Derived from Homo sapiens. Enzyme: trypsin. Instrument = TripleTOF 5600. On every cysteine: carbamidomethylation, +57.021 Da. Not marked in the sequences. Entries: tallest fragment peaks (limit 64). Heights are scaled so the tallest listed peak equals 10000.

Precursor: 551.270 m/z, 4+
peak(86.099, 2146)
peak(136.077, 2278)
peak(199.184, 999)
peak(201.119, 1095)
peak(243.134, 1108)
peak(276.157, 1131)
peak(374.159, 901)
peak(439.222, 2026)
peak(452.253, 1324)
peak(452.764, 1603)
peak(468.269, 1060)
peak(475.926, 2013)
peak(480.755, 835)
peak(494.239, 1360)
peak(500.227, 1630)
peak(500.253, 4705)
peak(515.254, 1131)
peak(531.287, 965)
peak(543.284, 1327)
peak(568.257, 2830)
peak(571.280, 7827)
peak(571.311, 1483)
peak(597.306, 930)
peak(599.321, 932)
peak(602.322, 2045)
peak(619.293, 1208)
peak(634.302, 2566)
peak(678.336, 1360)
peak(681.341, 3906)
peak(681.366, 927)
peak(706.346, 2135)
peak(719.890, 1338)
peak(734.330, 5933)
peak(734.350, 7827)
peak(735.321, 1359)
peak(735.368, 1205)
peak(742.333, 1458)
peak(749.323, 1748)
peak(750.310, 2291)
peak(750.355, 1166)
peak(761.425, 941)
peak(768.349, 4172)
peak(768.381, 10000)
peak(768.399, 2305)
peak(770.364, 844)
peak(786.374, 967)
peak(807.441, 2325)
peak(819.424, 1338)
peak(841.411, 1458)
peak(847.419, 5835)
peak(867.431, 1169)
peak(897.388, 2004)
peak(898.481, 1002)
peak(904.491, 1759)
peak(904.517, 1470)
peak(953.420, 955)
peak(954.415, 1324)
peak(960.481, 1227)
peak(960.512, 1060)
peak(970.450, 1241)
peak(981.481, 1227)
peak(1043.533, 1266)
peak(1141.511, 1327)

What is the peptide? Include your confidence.
RVEDAYILTCNVSLEYEK, firm

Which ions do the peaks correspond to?
86.099 = L/I immonium, 136.077 = Y immonium, 243.134 = LE internal, 276.157 = y2, 439.222 = y3, 480.755 = b8++, 500.253 = b4, 531.287 = b9++, 543.284 = a5, 568.257 = y4, 571.280 = b5, 678.336 = y11++, 681.341 = y5, 706.346 = a6, 734.350 = b6, 750.355 = y6-H2O, 768.381 = y6, 847.419 = b7, 867.431 = y7, 960.512 = b8, 981.481 = y8, 1043.533 = b9-H2O, 1141.511 = y9

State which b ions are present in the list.
b4, b5, b6, b7, b8 and b9.

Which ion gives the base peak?
It is y6 at m/z 768.381: the last 6 residues (SLEYEK), charge 1+.

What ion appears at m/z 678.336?
Ion: y11++. m/z: 678.336. Corresponds to the last 11 residues (LTCNVSLEYEK), charge 2+.